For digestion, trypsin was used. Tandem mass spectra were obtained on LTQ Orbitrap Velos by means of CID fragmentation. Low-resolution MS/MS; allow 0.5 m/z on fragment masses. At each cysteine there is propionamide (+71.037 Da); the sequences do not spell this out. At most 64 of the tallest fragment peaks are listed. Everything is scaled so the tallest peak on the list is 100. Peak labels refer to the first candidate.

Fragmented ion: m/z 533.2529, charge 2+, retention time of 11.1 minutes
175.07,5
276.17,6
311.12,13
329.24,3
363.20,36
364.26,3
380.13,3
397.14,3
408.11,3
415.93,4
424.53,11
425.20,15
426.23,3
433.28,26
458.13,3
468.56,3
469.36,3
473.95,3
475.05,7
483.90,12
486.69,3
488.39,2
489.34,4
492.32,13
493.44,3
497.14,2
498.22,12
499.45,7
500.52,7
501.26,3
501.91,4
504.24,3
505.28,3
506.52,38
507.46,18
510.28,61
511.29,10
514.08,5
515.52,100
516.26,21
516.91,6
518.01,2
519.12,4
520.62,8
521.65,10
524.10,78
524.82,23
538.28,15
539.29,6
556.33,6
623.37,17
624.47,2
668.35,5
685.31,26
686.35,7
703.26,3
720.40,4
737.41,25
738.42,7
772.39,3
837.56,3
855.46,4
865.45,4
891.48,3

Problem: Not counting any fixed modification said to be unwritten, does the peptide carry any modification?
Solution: Yes. The peptide carries the following: oxidation on M6.

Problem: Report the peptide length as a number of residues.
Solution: It contains 9 residues.

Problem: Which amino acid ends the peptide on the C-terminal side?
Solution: That is arginine (R).

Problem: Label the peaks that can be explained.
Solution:
- y1 +R, 175.07
- y2 +T, 276.17
- y3 +S, 363.20
- y4 +M(ox), 510.28
- y5 +L, 623.37
- y6 +N, 737.41
- y7 +Q, 865.45
- y7++, 433.28
- b3 +EAQ, 329.24
- b5 +NL, 556.33
- b6 +M(ox), 703.26
- b8 +ST, 891.48
- y4-H2O, 492.32
- y6-NH3, 720.40
- y7-H2O++, 424.53
- b3-H2O, 311.12
- b4-H2O, 425.20
- b5-H2O, 538.28
- b6-H2O, 685.31
- b7-H2O, 772.39
- prec-H2O++, 524.10
- y3 13C, 364.26
- y4-H2O 13C, 493.44
- y4 13C, 511.29
- y5 13C, 624.47
- y6 13C, 738.42

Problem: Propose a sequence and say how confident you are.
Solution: EAQNLM(ox)STR
Match probability: 0.99

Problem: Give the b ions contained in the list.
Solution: b3, b5, b6 and b8.

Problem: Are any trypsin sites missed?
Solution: None present.